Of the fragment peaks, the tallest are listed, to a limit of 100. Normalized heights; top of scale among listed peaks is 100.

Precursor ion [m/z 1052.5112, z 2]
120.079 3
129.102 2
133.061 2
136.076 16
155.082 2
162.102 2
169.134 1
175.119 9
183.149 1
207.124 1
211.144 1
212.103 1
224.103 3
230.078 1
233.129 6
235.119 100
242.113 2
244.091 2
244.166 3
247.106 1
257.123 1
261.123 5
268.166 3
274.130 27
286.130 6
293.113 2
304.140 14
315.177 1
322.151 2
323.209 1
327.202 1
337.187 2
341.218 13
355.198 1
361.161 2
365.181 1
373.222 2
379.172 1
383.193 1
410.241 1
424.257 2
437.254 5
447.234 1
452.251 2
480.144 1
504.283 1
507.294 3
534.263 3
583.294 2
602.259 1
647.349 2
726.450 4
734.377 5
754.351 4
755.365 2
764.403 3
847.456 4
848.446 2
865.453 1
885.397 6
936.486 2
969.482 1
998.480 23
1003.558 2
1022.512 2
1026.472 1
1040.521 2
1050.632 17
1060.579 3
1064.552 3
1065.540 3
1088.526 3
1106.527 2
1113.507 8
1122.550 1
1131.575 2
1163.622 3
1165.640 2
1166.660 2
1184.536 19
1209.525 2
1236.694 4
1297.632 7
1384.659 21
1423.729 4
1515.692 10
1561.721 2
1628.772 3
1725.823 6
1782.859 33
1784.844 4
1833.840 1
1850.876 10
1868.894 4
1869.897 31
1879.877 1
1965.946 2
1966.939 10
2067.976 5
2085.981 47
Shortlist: {"HPSGPLMSIADLMGMEYVR": "confident"}
PTMs: none; Molecular formula: C91H146N24O27S3; Monoisotopic mass: 2102.9951 Da; Error: +6.0 ppm; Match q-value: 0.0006; From protein: Ammonia monooxygenase (MELA_02442, A0A564ZNC4); Position in protein: 168-186; Organism: Candidatus Methylomirabilis; Neutral mass: 2103.008 Da; Order not fixed by the main ion series: G14-E16, Y17-V18
Explained peaks: 136.076 immonium Y, 155.082 int(GP), 175.119 y1, 183.149 int(PL-28), 207.124 a2, 211.144 int(PL), 224.103 int(PSG-18), 235.119 b2, 242.113 int(PSG), 268.166 int(GPL), 293.113 int(EY), 304.140 b3-18, 322.151 b3, 355.198 int(SGPL), 361.161 b4-18, 379.172 b4, 437.254 y3, 452.251 int(PSGPL), 583.294 int(PSGPLM), 754.351 y6, 885.397 y7, 998.480 y8, 1088.526 b11-18, 1106.527 b11, 1113.507 y9, 1184.536 y10, 1297.632 y11, 1384.659 y12, 1515.692 y13, 1628.772 y14, 1725.823 y15, 1782.859 y16, 1869.897 y17, 1966.939 y18

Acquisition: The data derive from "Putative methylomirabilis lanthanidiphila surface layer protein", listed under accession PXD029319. Species: Candidatus Methylomirabilis lanthanidiphila. Recorded for this sample: material: enriched S-layer patches from bioreactor enrichment culture; medium: nitrite mineral medium with methane; extract: S-layer enrichment (SDS boiling, ultracentrifugation). The peptides result from digestion with trypsin. The instrument in this experiment was Q Exactive.